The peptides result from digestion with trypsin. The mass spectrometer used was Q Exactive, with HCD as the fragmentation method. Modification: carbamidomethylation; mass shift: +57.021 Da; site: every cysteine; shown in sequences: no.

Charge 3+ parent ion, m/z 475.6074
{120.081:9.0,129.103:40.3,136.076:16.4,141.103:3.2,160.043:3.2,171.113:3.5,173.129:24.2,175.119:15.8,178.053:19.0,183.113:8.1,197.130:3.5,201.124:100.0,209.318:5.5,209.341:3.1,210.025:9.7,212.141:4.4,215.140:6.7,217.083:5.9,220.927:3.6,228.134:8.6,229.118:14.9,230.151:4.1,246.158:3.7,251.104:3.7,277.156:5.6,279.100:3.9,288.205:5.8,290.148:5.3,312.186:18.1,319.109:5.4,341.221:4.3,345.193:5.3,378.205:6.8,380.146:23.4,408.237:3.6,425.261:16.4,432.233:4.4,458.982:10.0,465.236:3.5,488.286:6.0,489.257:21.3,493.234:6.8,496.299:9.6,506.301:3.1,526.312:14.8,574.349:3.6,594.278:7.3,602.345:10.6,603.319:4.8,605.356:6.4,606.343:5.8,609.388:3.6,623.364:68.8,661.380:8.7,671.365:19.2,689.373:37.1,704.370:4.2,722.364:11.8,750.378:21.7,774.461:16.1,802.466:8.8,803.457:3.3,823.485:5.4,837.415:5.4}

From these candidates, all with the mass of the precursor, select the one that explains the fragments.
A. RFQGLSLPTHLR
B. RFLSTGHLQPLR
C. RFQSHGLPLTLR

The answer is A. Counting the matched b and y ions gives 13 for A, 2 for B and 3 for C.

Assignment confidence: 0.99
Assigned peaks:
imm. F 120.08
y1 175.12
y2 288.21
y5(2+) 312.19
b6(2+) 345.19
y3-NH3 408.24
y3 425.26
b3 432.23
y9-H2O(2+) 488.29
b4 489.26
y4 526.31
a5 574.35
b5 602.35
y5-H2O 605.36
y5-NH3 606.34
y5 623.36
a6 661.38
b6-H2O 671.37
b6 689.37
a7 774.46
b7 802.47
y7 823.49